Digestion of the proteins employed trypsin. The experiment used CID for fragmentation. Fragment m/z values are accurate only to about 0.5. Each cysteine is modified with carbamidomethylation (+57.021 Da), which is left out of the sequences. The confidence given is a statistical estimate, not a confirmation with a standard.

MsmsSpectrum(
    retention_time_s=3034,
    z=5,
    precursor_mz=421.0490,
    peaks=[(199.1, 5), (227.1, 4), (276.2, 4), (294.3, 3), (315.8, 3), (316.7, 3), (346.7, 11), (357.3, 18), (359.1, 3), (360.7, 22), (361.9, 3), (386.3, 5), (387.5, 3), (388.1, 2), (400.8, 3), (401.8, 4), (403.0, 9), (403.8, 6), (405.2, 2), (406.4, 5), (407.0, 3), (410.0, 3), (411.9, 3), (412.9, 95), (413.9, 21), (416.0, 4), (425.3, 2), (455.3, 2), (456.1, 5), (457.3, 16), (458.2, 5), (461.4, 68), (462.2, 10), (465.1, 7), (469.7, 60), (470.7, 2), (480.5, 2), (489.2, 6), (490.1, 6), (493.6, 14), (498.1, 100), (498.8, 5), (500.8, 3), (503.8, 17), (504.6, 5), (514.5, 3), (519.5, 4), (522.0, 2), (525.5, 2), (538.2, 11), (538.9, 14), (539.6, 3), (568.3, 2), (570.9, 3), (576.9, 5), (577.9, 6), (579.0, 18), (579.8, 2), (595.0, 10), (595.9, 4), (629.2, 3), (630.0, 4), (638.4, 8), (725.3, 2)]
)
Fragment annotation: [(276.2, "y2 +EK"), (357.3, "y6++"), (457.3, "y8++ +SL"), (461.4, "y12+++"), (227.1, "b2 +LL"), (360.7, "b6++"), (538.2, "b9++ +PEE"), (595.0, "b10++ +L"), (638.4, "b11++ +S")]
Best candidate: LLSIRHPEELSLLRAPEK (firm)
Chemical formula: C94H161N27O27
Precursor mass error: +1.5 ppm
Cleavages seen: 7 of 17
Neutral mass: 2100.209 Da